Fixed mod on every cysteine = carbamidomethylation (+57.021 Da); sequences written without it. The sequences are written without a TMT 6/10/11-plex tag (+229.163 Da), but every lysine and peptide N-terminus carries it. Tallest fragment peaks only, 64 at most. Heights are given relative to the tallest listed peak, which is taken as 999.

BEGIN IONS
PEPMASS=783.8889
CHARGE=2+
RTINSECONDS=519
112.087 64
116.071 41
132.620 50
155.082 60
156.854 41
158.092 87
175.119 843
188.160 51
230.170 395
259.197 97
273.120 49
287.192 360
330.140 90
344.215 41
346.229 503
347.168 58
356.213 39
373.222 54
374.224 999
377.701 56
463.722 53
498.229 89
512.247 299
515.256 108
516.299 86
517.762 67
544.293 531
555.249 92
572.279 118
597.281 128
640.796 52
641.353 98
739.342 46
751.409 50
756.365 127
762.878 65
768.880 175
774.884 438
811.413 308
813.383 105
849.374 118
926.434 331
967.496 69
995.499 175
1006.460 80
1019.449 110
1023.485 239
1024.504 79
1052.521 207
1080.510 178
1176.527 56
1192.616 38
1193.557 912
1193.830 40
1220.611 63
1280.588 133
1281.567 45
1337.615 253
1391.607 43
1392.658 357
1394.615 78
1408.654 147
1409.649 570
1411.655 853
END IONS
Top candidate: GSP[+15.9949]GPP[+15.9949]GPSGPAGDR (90%)
Elemental formula: C62[13C]4H104N19[15N]O24
Monoisotopic mass: 1565.7637 Da
Precursor mass error: -0.3 ppm
Matched intensity: 74%
Organism: Gallus gallus
Neutral mass: 1565.763 Da
Residues whose order the peaks leave open: P8-S9, P11-A12, G13-D14
Fragment matches:
175.119  y1
347.168  y3
515.256  y5
572.279  y6
756.365  y8
813.383  y9
926.434  y10
463.722  y10^2+
1023.485  y11
512.247  y11^2+
1080.510  y12
1193.557  y13
597.281  y13^2+
1280.588  y14
640.796  y14^2+
287.192  b1
374.224  b2
544.293  b4
811.413  b7
995.499  b9
1052.521  b10
1220.611  b12
1392.658  b14
158.092  y1-NH3
273.120  y2-NH3
330.140  y3-NH3
498.229  y5-NH3
555.249  y6-NH3
739.342  y8-NH3
1006.460  y11-NH3
1176.527  y13-NH3
356.213  b2-H2O
259.197  a1
346.229  a2
516.299  a4
1192.616  a12
774.884  precursor-H2O^2+
155.082  int GP
112.087  R-NH3 immonium
230.170  cleaved tag

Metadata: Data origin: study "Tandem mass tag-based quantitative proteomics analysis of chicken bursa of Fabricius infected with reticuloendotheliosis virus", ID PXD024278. Sample: Gallus gallus. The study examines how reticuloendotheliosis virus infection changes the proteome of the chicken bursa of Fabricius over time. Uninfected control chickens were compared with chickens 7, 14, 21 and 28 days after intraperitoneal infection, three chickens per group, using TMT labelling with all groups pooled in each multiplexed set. Recorded for this sample: strain: specific-pathogen-free chicken; material: bursa of Fabricius; fraction: 5. The peptides come from proteins digested with trypsin. The measurements used Q Exactive Plus as the mass spectrometer and HCD for fragmentation.